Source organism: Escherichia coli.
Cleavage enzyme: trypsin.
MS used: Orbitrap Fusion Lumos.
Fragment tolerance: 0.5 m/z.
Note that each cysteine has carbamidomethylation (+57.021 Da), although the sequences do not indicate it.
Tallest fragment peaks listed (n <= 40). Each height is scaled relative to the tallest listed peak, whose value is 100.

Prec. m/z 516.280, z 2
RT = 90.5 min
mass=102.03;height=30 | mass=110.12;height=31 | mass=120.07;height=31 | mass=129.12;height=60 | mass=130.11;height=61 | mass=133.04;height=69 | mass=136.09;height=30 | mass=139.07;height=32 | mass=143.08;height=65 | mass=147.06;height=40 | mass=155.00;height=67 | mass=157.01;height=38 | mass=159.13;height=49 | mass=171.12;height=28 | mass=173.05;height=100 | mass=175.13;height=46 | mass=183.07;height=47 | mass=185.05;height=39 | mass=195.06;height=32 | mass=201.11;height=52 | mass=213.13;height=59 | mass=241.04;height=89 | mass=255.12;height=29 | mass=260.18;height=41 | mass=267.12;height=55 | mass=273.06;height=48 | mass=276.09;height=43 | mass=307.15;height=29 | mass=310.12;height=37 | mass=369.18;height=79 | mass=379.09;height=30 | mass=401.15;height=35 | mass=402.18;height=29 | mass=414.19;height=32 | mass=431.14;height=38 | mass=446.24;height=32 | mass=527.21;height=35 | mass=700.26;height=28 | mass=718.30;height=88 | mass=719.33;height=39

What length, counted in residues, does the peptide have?
Its length is 9 residues.

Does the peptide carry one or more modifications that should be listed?
No modification to report.

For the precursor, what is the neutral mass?
Using (m/z − 1.00728) × 2, the mass is 1030.545 Da.

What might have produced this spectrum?
EALGTNWLK
Probability correct: 99%

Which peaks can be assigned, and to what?
mz,ion
147.06,y1
260.18,y2
446.24,y3
718.30,y6
201.11,b2
129.12,y1-H2O
700.26,y6-H2O
183.07,b2-H2O
102.03,a1
173.05,a2
159.13,W immonium
719.33,y6 isotope

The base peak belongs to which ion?
The m/z 173.05 peak is a2, meaning the first 2 residues (EA), charge 1+, minus CO.

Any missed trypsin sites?
No.

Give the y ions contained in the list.
y1, y2, y3 and y6.